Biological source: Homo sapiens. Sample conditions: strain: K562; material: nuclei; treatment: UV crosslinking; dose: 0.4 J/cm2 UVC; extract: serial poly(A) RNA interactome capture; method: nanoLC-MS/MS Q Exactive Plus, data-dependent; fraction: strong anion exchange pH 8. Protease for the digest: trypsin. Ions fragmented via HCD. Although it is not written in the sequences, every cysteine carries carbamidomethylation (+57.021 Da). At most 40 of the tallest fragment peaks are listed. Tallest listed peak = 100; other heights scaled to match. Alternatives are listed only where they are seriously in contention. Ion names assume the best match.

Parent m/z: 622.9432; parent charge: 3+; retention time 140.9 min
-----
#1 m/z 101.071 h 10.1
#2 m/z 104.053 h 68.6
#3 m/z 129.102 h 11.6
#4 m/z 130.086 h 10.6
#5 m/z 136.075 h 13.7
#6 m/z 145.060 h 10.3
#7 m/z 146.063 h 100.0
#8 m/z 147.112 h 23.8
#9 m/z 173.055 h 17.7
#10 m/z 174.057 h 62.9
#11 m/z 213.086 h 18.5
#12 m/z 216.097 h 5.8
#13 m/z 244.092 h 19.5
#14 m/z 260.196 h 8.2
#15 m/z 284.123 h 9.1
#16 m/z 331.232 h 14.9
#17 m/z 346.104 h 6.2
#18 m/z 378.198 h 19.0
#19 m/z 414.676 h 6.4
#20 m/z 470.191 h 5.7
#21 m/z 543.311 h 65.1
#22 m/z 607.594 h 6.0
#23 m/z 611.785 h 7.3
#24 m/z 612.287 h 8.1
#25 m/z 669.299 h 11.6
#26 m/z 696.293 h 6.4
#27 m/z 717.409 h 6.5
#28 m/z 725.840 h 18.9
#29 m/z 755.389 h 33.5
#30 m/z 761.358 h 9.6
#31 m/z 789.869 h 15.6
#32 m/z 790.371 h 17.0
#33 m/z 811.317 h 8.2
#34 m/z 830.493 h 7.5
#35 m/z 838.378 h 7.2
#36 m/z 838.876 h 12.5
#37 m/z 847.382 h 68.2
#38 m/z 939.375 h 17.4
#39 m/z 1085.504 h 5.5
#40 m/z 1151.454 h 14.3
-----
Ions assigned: Imm-Q 101.071; Imm-M 104.053; y1-H2O 129.102; y1-NH3 130.086; y1 147.112; PD internal 213.086; DQ-CO internal 216.097; DQ internal 244.092; y2 260.196; PDA internal 284.123; y3 331.232; y7++ 378.198; y5 543.311; y11++ 611.785; y11++ M+1 612.287; y12++ 669.299; y13++ 725.840; y7 755.389; y14++ 761.358; y15++ 789.869; y15++ M+1 790.371; y16-NH3++ 838.378; y16-NH3++ M+1 838.876; y10 1085.504
Rank 1: [Carbamyl]-MNGALDHSDQPDPDAIK
Estimated probability: 0.99
Next best: n/a
Precursor mass error: -7.3 ppm
Matched intensity: 55%
Bond coverage: 11 of 16
Species: Homo sapiens
Measured neutral mass: 1865.808 Da